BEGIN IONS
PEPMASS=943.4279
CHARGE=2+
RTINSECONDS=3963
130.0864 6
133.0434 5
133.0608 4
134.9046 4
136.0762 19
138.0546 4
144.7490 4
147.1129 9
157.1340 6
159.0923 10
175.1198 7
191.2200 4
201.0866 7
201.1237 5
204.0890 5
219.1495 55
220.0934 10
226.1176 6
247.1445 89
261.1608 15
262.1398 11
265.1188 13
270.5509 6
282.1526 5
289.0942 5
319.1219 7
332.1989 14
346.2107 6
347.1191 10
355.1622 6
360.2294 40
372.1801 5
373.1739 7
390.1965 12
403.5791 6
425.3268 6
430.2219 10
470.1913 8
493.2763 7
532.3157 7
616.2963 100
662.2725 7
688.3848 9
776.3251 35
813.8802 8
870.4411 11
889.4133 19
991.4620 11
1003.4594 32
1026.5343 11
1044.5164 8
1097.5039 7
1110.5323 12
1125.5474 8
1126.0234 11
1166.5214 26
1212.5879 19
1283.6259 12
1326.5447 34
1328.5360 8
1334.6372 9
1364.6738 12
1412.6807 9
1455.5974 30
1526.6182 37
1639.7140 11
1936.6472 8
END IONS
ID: VFLAEC[+57.0215]YNLC[+57.0215]PEQDK (prob. 0.99)
Formula: C82H124N20O27S2 | Monoisotopic mass: 1884.8386 Da | Mass error: +1.4 ppm | Backbone bonds with an ion: 12 of 14 | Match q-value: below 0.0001 | Protein match: BDNF/NT-3 growth factors receptor (Ntrk2, P15209) | Species: Mus musculus | Neutral mass: 1884.841 Da | Stretches of unproven order: V1-F2, P11-E12
Labelled peaks: [(147.1129, "y1"), (262.1398, "y2"), (390.1965, "y3"), (616.2963, "y5"), (776.3251, "y6"), (889.4133, "y7"), (1003.4594, "y8"), (1166.5214, "y9"), (1326.5447, "y10"), (1455.5974, "y11"), (1526.6182, "y12"), (1639.7140, "y13"), (247.1445, "b2"), (360.2294, "b3"), (1110.5323, "b9"), (130.0864, "y1-NH3"), (373.1739, "y3-NH3"), (219.1495, "a2"), (201.0866, "internal AE"), (261.1608, "internal FL"), (332.1989, "internal FLA"), (355.1622, "internal PEQ"), (470.1913, "internal PEQD"), (133.0434, "imm. C(cam)"), (136.0762, "imm. Y")]

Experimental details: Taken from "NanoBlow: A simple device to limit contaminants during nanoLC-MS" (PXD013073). The origin of the sample is Mus musculus. Sample details: material: brain tryptic digest; dose: 100 ng peptide injected. For digestion, trypsin was used. Mass spectrometer: Q Exactive. Fragmentation method: HCD.